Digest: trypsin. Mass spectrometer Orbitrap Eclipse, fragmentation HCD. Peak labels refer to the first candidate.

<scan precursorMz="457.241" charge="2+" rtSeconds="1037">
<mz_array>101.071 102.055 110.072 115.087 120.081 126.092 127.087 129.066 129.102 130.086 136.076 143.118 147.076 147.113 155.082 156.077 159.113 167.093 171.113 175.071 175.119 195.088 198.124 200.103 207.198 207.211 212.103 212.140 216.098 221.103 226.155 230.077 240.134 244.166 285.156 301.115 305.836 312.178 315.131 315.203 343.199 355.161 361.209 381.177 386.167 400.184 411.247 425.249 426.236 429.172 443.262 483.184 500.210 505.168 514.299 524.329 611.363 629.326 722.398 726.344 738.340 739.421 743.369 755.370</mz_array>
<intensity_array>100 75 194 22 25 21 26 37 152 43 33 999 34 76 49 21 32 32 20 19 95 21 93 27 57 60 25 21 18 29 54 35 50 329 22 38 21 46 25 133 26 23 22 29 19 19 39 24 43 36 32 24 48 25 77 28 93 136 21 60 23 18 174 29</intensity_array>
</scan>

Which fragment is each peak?
  101.071 immonium Q
  129.102 y1-H2O+
  130.086 y1-NH3+
  143.118 a1+
  147.113 y1+
  171.113 b1+
  200.103 internal AQ
  226.155 y2-H2O+
  230.077 internal ND
  244.166 y2+
  285.156 b2+
  301.115 internal NDA
  315.131 internal DAQ
  315.203 y3+
  386.167 internal DAQA
  400.184 b3+
  425.249 y4-H2O+
  426.236 y4-NH3+
  429.172 internal NDAQ
  443.262 y4+
  514.299 y5+
  629.326 y6+
  726.344 y7-NH3+
  743.369 y7+

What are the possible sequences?
[Carbamidomethyl]-LNDAQAPK (good)

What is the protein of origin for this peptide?
Immunoglobulin G-binding protein A (spa, P38507, Staphylococcus aureus), residues 262 to 269.

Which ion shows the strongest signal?
The ion at m/z 143.118 is a1+, corresponding to the first residue (L), charge 1+, minus CO.

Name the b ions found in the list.
b1, b2 and b3.

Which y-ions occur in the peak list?
y1, y2, y3, y4, y5, y6 and y7.